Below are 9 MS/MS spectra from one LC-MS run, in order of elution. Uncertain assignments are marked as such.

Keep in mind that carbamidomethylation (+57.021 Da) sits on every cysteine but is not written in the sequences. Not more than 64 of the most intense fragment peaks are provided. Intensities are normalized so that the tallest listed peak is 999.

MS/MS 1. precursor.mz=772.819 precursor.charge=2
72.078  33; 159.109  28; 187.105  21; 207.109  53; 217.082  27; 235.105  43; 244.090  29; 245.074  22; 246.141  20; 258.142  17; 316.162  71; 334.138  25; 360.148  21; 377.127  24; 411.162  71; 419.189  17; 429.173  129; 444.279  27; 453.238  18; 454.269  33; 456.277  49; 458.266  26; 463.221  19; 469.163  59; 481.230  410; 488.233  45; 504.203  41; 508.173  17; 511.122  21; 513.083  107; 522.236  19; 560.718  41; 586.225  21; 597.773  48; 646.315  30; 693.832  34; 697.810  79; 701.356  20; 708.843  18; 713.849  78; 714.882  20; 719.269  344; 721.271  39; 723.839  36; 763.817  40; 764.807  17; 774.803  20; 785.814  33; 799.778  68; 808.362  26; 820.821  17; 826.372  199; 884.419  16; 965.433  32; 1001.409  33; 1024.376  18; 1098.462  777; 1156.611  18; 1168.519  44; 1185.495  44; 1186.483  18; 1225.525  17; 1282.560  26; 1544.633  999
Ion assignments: 245.074 (y_2-H2O), 360.148 (b_5), 377.127 (y_4), 429.173 (b_6-H2O), 508.173 (y_5), 719.269 (y_8), 763.817 (p-H2O 2+), 808.362 (b_11-H2O), 826.372 (b_11), 1001.409 (y_12), 1098.462 (y_13), 1168.519 (b_15), 1185.495 (y_14), 1225.525 (b_16), 1282.560 (b_17), 1544.633 (p)
Sequences that fit:
- GSGSASPPGGAPGGMGGED (probable, 90%)
Mods: none; Share of listed intensity explained: 57%; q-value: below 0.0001; Order not fixed by the main ion series: G1-A5, P8-A11, P12-G14, E18-D19

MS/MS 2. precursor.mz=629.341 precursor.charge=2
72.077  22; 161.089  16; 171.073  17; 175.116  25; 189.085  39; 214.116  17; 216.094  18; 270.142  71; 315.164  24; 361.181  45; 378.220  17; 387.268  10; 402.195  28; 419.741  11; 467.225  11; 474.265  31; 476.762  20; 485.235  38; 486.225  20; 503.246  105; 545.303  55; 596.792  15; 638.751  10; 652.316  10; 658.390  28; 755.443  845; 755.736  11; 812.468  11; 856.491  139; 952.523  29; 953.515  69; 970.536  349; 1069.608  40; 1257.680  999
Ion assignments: 171.073 (b_2-H2O), 175.116 (y_1), 189.085 (b_2), 270.142 (b_3-H2O), 315.164 (internal TVN), 361.181 (y_3), 378.220 (y_7 2+), 402.195 (b_4), 419.741 (y_8-H2O 2+), 474.265 (y_4), 476.762 (y_9-H2O 2+), 485.235 (b_5-H2O), 486.225 (b_5-NH3), 503.246 (b_5), 545.303 (y_5), 658.390 (y_6), 755.443 (y_7), 856.491 (y_8), 952.523 (y_9-H2O), 953.515 (y_9-NH3), 970.536 (y_9), 1069.608 (y_10), 1257.680 (p)
Sequences that fit:
- STVNTPIALGER (confident, 99%)
Mods: none; Share of listed intensity explained: 95%; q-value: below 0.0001; Order not fixed by the main ion series: S1-T2, G10-E11

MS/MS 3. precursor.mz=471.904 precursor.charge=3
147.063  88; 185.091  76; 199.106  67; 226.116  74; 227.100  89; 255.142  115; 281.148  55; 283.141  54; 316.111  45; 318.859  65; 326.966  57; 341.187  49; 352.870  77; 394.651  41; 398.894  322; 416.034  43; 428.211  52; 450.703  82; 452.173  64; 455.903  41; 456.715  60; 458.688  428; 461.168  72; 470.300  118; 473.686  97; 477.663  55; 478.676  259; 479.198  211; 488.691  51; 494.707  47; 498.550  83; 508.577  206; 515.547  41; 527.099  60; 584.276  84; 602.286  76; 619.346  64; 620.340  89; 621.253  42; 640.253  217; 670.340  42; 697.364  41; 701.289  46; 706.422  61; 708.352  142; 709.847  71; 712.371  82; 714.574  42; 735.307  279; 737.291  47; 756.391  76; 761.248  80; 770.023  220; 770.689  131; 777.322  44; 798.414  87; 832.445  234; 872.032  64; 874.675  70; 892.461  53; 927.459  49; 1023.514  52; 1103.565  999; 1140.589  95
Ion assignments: 341.187 (y_3), 584.276 (y_5), 602.286 (y_10 2+), 697.364 (y_6), 798.414 (y_7), 927.459 (y_8)
Sequences that fit:
- IPEFETLDQHGK (probable, 90%)
Mods: none; Share of listed intensity explained: 5%; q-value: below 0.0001; Order not fixed by the main ion series: I1-P2, E3-F4, D8-Q9, H10-K12

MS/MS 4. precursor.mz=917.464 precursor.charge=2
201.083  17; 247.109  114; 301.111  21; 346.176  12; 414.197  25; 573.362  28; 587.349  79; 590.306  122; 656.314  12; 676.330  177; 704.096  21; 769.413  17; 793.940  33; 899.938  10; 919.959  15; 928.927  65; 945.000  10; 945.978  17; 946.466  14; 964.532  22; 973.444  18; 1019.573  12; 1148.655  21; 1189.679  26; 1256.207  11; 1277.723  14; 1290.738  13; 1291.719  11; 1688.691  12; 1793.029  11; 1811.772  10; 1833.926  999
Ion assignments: 1019.573 (y_10), 1189.679 (y_12), 1290.738 (y_13), 1833.926 (p)
Sequences that fit:
- GDADNATGLQSAITTSALK (possible, 60%)
- anything else (possible, 40%)

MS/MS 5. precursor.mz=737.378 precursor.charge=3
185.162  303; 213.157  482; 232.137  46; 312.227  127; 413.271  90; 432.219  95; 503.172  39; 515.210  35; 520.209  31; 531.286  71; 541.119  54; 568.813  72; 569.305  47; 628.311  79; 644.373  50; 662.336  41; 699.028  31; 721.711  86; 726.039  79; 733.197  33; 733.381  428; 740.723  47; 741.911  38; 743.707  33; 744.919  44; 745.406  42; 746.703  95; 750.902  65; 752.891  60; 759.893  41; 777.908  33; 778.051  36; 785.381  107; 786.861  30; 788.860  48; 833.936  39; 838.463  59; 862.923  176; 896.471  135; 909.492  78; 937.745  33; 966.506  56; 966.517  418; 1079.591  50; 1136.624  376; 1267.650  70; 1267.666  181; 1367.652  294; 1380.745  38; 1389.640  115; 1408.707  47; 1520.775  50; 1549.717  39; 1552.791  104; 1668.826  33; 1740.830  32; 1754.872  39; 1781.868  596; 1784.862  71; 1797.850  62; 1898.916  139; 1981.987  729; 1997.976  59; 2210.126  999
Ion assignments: 185.162 (a_2), 213.157 (b_2), 232.137 (y_2), 312.227 (b_3), 413.271 (b_4), 432.219 (y_4), 531.286 (y_5), 568.813 (y_12 2+), 644.373 (y_6), 838.463 (y_8), 909.492 (y_9), 966.517 (y_10), 1079.591 (y_11), 1136.624 (y_12), 1740.830 (y_18), 1797.850 (y_19), 1898.916 (y_20), 1997.976 (y_21), 2210.126 (p)
Sequences that fit:
- VLVTGGDGDLM[Oxidation]GIGAGHLVAEGR (confident, 99%)
Mods: oxidation on M11; Share of listed intensity explained: 44%; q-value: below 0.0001; Order not fixed by the main ion series: V1-L2, G6-M11, G16-H17, A20-E21, G22-R23

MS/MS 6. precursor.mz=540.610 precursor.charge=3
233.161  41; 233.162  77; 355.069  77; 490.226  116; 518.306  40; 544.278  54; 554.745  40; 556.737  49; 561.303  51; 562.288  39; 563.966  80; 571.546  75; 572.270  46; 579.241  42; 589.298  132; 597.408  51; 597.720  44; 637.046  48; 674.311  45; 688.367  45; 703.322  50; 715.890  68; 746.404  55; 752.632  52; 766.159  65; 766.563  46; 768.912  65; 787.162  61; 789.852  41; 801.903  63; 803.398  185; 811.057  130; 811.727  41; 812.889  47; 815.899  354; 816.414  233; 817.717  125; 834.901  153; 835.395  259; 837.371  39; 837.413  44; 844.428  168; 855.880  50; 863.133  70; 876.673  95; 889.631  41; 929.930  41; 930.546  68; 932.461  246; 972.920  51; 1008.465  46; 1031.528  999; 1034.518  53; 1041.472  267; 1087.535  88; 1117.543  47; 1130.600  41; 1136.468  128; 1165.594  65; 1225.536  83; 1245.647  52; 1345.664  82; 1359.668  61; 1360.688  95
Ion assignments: 233.162 (a_2), 490.226 (b_4), 518.306 (y_4), 561.303 (a_5), 572.270 (b_5-NH3), 589.298 (b_5), 688.367 (b_6), 746.404 (y_6), 803.398 (b_7), 932.461 (y_8), 1031.528 (y_9), 1130.600 (y_10), 1359.668 (y_12)
Sequences that fit:
- FLDNVVDANNFPVR (confident, 99%)
Mods: none; Share of listed intensity explained: 33%; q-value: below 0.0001; Order not fixed by the main ion series: F1-L2, D3-N4, F11-R14

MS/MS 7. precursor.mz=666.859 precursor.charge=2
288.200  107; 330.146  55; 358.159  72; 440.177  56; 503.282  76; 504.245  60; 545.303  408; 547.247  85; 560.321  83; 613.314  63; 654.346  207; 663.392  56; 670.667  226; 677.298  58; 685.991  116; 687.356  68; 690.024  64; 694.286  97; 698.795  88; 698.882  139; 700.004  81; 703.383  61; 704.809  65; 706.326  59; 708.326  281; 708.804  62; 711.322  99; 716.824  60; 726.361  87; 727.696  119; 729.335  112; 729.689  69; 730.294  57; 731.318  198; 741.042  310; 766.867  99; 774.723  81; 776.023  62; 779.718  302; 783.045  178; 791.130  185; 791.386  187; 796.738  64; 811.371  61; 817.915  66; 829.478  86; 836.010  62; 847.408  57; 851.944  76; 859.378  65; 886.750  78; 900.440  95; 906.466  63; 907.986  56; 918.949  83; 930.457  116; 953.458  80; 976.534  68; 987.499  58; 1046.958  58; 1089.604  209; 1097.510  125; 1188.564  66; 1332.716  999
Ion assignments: 288.200 (y_2), 504.245 (b_5), 545.303 (y_9 2+), 829.478 (y_7), 1089.604 (y_9), 1332.716 (p)
Sequences that fit:
- SGVPYEALIDIR (probable, 90%)
Mods: none; Share of listed intensity explained: 24%; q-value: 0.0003; Order not fixed by the main ion series: S1-V3, P4-Y5, E6-D10, I11-R12

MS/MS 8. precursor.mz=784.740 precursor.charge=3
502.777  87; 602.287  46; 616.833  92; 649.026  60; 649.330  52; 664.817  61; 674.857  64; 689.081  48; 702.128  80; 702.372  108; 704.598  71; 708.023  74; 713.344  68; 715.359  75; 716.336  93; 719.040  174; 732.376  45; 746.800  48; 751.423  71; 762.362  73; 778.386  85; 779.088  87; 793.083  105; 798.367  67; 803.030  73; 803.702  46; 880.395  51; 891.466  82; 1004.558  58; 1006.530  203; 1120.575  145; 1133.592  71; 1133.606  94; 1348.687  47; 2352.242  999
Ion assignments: 502.777 (b_9 2+), 616.833 (b_11 2+), 649.330 (b_6), 674.857 (y_11 2+), 778.386 (b_7), 891.466 (b_8), 1004.558 (b_9), 1006.530 (y_8), 1120.575 (y_9), 1133.592 (b_10), 1348.687 (y_11), 2352.242 (p)
Sequences that fit:
- HVLNGQELIEVNPLFEEIMK (probable, 90%)
Mods: none; Share of listed intensity explained: 54%; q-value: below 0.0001; Order not fixed by the main ion series: H1-Q6, P13-K20

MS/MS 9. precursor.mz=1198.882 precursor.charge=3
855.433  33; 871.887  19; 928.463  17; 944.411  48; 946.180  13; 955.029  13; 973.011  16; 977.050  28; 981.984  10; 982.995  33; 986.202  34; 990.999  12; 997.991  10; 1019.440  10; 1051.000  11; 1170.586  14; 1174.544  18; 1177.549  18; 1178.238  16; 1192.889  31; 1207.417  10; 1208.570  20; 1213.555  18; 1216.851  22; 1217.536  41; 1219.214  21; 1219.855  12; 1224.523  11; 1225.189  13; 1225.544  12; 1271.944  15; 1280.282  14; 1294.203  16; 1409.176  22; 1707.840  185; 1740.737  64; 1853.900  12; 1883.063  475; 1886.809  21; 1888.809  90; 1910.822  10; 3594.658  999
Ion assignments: 1177.549 (y_21-NH3 2+), 1192.889 (p-H2O 3+), 1224.523 (b_11), 1409.176 (y_25 2+), 1707.840 (y_15), 1740.737 (b_16), 3594.658 (p)
Sequences that fit:
- ATLSNMCPEYGATCALFPVDDETISYLELTGR (possible, 60%)
- anything else (possible, 40%)

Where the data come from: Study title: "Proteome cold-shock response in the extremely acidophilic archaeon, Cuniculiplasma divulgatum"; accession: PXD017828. Sample species: Cuniculiplasma divulgatum. The study asks how the acidophilic archaeon Cuniculiplasma divulgatum responds to a short cold shock. Triplicate exponential cultures grown at 37 °C were split; one half was placed at 0 °C for 3 h while the other half stayed at 37 °C, and intracellular proteomes were compared by label-free quantification. Experimental condition: strain: S5 (JCM 30642T); material: cells; medium: modified DSMZ medium 88. Digested with trypsin.